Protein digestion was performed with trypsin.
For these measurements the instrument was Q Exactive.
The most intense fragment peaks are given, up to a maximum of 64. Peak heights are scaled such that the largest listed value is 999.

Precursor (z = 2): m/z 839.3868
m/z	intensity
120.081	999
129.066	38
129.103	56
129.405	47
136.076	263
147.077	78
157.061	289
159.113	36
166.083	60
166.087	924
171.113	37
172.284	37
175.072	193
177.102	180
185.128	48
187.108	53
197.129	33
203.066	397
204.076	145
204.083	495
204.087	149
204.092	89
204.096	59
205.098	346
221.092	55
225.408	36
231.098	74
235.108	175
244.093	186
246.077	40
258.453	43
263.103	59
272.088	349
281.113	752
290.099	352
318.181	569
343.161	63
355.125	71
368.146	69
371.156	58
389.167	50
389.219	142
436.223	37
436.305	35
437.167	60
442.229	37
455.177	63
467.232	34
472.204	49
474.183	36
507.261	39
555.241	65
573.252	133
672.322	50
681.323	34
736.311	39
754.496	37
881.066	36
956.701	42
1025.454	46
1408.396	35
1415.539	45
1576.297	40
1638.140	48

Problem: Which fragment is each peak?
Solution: 166.09: y1 +F, 281.11: y2 +D, 368.15: y3 +S, 455.18: y4 +S, 205.10: b2 +GF, 318.18: b3 +L, 389.22: b4 +A, 1025.45: b9, 263.10: y2-18, 437.17: y4-18, 177.10: a2, 147.08: int SS-28, 157.06: int SS-18, 159.11: int VS-28, 175.07: int SS, 185.13: int LA, 187.11: int VS, 203.07: int SD, 231.10: int TE, 235.11: int AY, 244.09: int DQ, 272.09: int SSD-18, 290.10: int SSD, 343.16: int DQV, 389.17: int VSSD, 442.23: int DQVV, 472.20: int EDQV, 474.18: int TEDQ, 120.08: imm(F), 136.08: imm(Y)

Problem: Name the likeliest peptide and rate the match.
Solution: GFLAYTEDQVVSSDF (0.98)